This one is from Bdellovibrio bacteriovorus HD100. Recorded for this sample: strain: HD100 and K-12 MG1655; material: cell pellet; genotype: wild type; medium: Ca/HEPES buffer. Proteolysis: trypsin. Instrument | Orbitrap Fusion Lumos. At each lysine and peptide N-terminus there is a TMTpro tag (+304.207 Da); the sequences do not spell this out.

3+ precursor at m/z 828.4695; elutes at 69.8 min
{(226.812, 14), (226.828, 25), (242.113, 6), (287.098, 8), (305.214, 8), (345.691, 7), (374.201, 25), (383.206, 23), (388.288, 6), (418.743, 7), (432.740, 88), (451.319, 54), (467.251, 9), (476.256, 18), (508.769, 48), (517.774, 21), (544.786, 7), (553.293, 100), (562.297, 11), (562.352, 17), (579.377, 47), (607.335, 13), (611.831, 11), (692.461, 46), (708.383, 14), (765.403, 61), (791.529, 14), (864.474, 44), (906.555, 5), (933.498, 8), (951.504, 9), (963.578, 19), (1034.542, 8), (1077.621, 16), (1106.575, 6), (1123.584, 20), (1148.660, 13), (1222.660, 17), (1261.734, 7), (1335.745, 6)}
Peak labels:
ion	m/z
internal NGD	287.098
tag ion	305.214
y1	451.319
y2-NH3	562.352
y2	579.377
b3	607.335
y3	692.461
b4	708.383
b5	765.403
y4	791.529
b6	864.474
y5	906.555
b7-H2O	933.498
b7	951.504
y6	963.578
b8-H2O	1034.542
y7	1077.621
b9	1123.584
y8	1148.660
b10	1222.660
y9	1261.734
b11	1335.745
Ranking:
* STNTGVSTAVLANGDVLQK: 99%
Elemental formula: C94[13C]14H185N25[15N]4O36
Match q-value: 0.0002
Neutral mass: 2482.387 Da
Order not fixed by the main ion series: S1-N3, T8-A9